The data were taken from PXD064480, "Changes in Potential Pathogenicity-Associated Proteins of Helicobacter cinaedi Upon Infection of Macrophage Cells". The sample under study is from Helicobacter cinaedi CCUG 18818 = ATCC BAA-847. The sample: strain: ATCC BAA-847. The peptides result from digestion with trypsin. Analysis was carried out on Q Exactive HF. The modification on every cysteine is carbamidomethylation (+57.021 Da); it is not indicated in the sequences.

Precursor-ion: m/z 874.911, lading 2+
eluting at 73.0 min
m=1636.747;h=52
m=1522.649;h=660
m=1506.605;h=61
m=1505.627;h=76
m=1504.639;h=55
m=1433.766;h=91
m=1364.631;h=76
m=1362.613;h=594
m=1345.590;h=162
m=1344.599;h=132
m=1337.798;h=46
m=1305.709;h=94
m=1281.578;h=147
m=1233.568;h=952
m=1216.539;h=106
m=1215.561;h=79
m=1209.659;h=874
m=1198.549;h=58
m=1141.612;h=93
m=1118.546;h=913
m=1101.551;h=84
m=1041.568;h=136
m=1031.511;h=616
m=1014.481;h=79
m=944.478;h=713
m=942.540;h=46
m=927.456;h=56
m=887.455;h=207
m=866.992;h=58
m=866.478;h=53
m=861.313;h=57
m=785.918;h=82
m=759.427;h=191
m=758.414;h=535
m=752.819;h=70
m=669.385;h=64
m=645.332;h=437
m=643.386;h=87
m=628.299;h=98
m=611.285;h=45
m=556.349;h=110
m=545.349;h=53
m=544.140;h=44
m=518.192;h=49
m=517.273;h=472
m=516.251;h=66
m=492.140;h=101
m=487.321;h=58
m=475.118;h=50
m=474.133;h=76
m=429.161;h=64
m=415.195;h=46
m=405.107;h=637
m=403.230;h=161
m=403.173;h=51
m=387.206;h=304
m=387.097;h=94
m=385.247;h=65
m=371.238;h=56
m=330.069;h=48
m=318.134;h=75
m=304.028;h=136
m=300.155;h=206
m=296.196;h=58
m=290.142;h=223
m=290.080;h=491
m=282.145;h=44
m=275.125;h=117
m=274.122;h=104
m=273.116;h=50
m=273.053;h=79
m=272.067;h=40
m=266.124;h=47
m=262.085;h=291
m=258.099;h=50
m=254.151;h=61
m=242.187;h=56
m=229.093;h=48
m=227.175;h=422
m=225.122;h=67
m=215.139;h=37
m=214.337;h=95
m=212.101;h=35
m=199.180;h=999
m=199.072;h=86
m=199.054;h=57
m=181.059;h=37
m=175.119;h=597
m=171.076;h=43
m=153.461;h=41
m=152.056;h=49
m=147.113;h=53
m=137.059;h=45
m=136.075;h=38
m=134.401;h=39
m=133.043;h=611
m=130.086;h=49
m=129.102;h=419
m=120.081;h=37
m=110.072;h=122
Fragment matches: 175.119 (y1), 290.142 (y2), 403.230 (y3), 517.273 (y4), 645.332 (y5), 758.414 (y6), 887.455 (y7), 944.478 (y8), 1031.511 (y9), 1118.546 (y10), 1233.568 (y11), 1362.613 (y12), 1522.649 (y13), 227.175 (b2), 387.206 (b3), 516.251 (b4), 273.116 (y2-NH3), 628.299 (y5-NH3), 927.456 (y8-NH3), 1014.481 (y9-NH3), 1215.561 (y11-H2O), 1216.539 (y11-NH3), 1344.599 (y12-H2O), 1345.590 (y12-NH3), 1504.639 (y13-H2O), 1505.627 (y13-NH3), 752.819 (y13-H2O^2), 199.180 (a2), 262.085 (int CE-CO), 272.067 (int CE-H2O), 274.122 (int IC), 282.145 (int GEL-H2O), 290.080 (int CE), 300.155 (int GEL), 387.097 (int CED-H2O), 405.107 (int CED), 492.140 (int CEDS), 518.192 (int ICED), 133.043 (imm C(cam))
Top candidate: IICEDSSGELQNLDR
Match confidence: 99%
Formula: C70H117N21O29S
Theoretical neutral mass: 1747.8047 Da
Intensity explained: 70%
Cleavages seen: 13 of 14
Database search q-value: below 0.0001
Stretches of unproven order: none